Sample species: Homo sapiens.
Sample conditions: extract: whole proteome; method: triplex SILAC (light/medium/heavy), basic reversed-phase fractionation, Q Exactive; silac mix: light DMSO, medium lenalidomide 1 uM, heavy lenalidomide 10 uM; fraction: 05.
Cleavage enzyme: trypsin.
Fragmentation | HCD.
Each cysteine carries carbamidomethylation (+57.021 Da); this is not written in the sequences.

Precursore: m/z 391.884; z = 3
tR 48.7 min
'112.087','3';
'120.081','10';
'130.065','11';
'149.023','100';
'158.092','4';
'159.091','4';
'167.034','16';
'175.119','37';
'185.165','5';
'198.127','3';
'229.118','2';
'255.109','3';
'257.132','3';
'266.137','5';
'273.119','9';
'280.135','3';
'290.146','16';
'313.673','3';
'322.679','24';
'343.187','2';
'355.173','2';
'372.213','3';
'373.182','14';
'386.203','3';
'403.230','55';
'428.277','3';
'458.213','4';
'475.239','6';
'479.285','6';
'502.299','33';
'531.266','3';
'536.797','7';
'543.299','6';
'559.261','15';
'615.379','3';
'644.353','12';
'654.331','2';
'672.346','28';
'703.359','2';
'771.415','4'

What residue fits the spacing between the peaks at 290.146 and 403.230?
It works out to 113.084, which fits leucine or isoleucine (L/I) (residue mass 113.084).

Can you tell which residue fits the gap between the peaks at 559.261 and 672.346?
Subtraction gives 113.085, which matches the residue mass of leucine or isoleucine (L/I) (113.084).

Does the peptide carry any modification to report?
No.

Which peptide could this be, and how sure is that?
TDRWLVIDR (confidence 0.99)

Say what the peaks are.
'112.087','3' immonium R-NH3;
'120.081','10' unknown;
'130.065','11' unknown;
'149.023','100' unknown;
'158.092','4' y_1-NH3;
'159.091','4' immonium W;
'167.034','16' unknown;
'175.119','37' y_1;
'185.165','5' unknown;
'198.127','3' unknown;
'229.118','2' int. ID;
'255.109','3' unknown;
'257.132','3' unknown;
'266.137','5' unknown;
'273.119','9' y_2-NH3;
'280.135','3' b_4 2+;
'290.146','16' y_2;
'313.673','3' unknown;
'322.679','24' unknown;
'343.187','2' int. RW;
'355.173','2' b_3-H2O;
'372.213','3' unknown;
'373.182','14' b_3;
'386.203','3' unknown;
'403.230','55' y_3;
'428.277','3' unknown;
'458.213','4' int. DRW;
'475.239','6' unknown;
'479.285','6' y_7 2+;
'502.299','33' y_4;
'531.266','3' a_4;
'536.797','7' y_8 2+;
'543.299','6' unknown;
'559.261','15' b_4;
'615.379','3' y_5;
'644.353','12' a_5;
'654.331','2' b_5-H2O;
'672.346','28' b_5;
'703.359','2' unknown;
'771.415','4' b_6

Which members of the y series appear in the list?
y1, y2, y3, y4, y5, y7 and y8.

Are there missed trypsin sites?
1 missed, following R3.

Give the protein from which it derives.
Acyl-CoA 6-desaturase (FADS2, O95864), residues 33 to 41.